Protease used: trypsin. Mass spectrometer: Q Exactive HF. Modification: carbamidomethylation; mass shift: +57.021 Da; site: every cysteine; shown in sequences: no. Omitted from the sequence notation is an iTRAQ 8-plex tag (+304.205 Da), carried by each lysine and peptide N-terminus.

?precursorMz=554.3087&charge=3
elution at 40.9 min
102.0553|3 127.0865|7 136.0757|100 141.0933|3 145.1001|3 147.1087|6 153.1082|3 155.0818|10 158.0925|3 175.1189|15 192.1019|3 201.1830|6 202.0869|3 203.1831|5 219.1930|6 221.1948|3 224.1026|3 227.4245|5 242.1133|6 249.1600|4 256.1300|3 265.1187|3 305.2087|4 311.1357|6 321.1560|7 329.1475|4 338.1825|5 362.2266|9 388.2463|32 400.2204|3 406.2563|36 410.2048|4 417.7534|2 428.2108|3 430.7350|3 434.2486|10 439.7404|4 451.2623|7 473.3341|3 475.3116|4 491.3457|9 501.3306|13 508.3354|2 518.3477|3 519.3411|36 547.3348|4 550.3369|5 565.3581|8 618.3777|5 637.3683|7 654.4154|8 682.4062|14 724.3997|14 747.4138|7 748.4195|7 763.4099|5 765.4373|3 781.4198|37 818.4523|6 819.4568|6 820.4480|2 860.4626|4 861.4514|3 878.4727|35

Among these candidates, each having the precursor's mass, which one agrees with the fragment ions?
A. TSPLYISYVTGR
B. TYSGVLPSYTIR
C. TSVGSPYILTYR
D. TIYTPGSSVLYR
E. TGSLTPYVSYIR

TIYTPGSSVLYR, option D.

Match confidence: 0.99
Fragment assignments: immonium Y (136.0757) | y7 (781.4198) | b2 (519.3411) | b1 (406.2563) | y8 (878.4727) | y1 (175.1189) | b3 (682.4062) | y6 (724.3997) | b2-H2O (501.3306) | PG internal (155.0818) | a2 (491.3457) | a3 (654.4154) | y2-NH3 (321.1560) | PG-CO internal (127.0865) | y5 (637.3683) | y3 (451.2623) | PGS internal (242.1133) | y2 (338.1825) | y4 (550.3369) | y7-H2O (763.4099) | y8++ (439.7404) | PGSS internal (329.1475) | y8-H2O (860.4626) | y1-NH3 (158.0925) | b4-H2O (765.4373) | y8-H2O++ (430.7350) | TPG internal (256.1300) | PGSSV internal (428.2108) | PGS-H2O internal (224.1026) | y8-NH3 (861.4514) | YT internal (265.1187)